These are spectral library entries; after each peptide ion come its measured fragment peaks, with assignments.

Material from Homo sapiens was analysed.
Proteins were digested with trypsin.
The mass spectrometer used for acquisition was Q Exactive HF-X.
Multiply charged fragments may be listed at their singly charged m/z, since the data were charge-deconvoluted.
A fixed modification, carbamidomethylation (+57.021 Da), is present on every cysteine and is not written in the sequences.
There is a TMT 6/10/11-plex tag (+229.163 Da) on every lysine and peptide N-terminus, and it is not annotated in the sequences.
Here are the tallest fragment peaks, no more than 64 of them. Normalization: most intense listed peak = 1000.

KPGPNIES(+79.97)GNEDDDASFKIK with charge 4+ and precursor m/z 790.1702
3059.689 = 1000; 230.171 = 935 "whole tag";
587.429 = 427 "b1"; 952.599 = 350 "b5";
2903.565 = 330; 1151.758 = 328 "y6";
3077.700 = 320; 376.276 = 268 "y1";
559.434 = 214 "a1"; 3042.673 = 210;
1037.689 = 193 "a6"; 110.071 = 180;
155.082 = 153; 1194.728 = 136 "b7";
2473.265 = 136 "y19-H3PO4"; 2886.551 = 119;
1065.684 = 118 "b6"; 1266.785 = 113 "y7";
136.076 = 104; 102.055 = 103 "immonium E";
741.504 = 102 "b3"; 195.113 = 100;
1381.814 = 99 "y8"; 1263.750 = 99 "b8-H3PO4";
101.071 = 94; 173.150 = 93;
212.103 = 92; 3157.656 = 87 "parent";
924.605 = 85 "a5"; 489.361 = 83 "y2";
226.119 = 83; 1995.012 = 82 "y14-H3PO4";
120.081 = 80 "immonium F"; 323.172 = 77;
175.119 = 77; 169.097 = 72;
473.330 = 70; 1080.722 = 68 "y5";
432.311 = 67; 176.160 = 67;
167.082 = 67; 155.126 = 65;
313.245 = 63; 1865.968 = 63 "y13-H3PO4";
1796.946 = 62 "y12"; 156.123 = 61;
1908.936 = 60 "b14-H3PO4"; 248.181 = 57;
993.688 = 57 "y4"; 141.102 = 56;
158.136 = 56; 252.135 = 55 "int. PGP";
115.087 = 55; 181.097 = 55;
175.157 = 53; 1977.004 = 53;
266.151 = 52; 430.304 = 50;
167.118 = 50; 846.619 = 50 "y3";
185.092 = 48; 199.108 = 47;
1496.841 = 45 "y9"; 188.160 = 45
Confidence: very strong